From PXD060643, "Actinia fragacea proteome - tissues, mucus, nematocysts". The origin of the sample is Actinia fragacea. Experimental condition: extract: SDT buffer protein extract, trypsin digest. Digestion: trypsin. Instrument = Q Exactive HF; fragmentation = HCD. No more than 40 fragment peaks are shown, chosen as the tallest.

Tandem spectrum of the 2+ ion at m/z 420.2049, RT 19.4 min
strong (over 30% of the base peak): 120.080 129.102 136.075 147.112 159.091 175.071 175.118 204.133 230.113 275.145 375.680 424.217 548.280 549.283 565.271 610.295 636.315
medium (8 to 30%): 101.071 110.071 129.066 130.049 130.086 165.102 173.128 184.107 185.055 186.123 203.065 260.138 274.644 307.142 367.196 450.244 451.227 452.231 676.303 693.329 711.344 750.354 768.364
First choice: AGTWGYGK
Chance of being right: 0.99
Molecular formula: C39H54N10O11
Calculated monoisotopic mass: 838.3974 Da
Precursor error: -2.5 ppm
Matched intensity: 50%
Backbone bonds with an ion: 7 of 7
Protein: Carbonic anhydrase (LOC116306277, A0A6P8IXM9)
Position in protein: 23-30
Peptide ends: one end was not made by the enzyme
Order taken from the database: none
Peak annotations: 147.11 is y1, 204.13 is y2, 367.20 is y3, 424.22 is y4, 610.30 is y5, 711.34 is y6, 768.36 is y7, 129.07 is b2, 230.11 is b3, 129.10 is y1-H2O, 130.09 is y1-NH3, 186.12 is y2-H2O, 693.33 is y6-H2O, 750.35 is y7-H2O, 375.68 is y7-H2O^2, 101.07 is a2, 136.08 is immonium Y, 159.09 is immonium W